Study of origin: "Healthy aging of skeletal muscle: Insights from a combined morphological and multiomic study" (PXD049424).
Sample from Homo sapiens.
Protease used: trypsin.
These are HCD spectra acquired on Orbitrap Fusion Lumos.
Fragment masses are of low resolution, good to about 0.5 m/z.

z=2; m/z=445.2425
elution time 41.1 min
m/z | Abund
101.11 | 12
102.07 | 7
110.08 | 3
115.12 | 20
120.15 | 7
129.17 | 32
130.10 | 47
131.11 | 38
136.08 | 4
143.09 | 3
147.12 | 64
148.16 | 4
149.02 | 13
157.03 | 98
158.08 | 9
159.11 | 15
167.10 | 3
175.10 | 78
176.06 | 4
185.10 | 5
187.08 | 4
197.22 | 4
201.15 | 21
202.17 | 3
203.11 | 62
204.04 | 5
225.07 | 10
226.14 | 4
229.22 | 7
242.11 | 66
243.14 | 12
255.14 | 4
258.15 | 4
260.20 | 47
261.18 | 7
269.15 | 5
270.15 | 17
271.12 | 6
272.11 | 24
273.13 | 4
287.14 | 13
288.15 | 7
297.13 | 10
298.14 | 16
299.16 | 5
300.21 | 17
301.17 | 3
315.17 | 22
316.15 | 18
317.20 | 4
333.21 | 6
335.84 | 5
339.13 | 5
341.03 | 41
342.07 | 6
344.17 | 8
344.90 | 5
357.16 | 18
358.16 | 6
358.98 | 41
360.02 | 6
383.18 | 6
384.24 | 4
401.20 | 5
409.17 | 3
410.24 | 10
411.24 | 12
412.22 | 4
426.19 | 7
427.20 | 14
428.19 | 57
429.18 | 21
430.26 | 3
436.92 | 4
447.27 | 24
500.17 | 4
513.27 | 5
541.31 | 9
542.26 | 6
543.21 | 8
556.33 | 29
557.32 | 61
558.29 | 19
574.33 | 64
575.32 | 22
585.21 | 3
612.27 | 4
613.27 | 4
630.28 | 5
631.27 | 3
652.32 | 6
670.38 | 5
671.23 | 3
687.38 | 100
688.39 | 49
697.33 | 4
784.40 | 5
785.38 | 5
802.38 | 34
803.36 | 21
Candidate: SDLQWLK
Est. probability: 95%
Modifications: none; Elemental formula: C41H64N10O12; Intensity explained: 50%; Backbone bonds with an ion: 5 of 6; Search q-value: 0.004; Protein match: Nebulin (NEB, P20929); Residues: 2657-2663; Precursor neutral mass: 888.470 Da; Order taken from the database: Q4-W5
Assignments: {"y1": 147.12, "y2": 260.20, "y4": 574.33, "y5": 687.38, "y5^2": 344.17, "y6": 802.38, "b2": 203.11, "b3": 316.15, "b5": 630.28, "y1-H2O": 129.17, "y2-H2O": 242.11, "y3-H2O": 428.19, "y4-H2O": 556.33, "y5-NH3": 670.38, "y6-H2O": 784.40, "b2-H2O": 185.10, "b3-H2O": 298.14, "b4-H2O": 426.19, "b4-NH3": 427.20, "b5-H2O": 612.27, "a2": 175.10, "imm. W": 159.11, "y3-H2O isotope": 429.18, "y4 isotope": 575.32, "y5 isotope": 688.39, "y6 isotope": 803.36}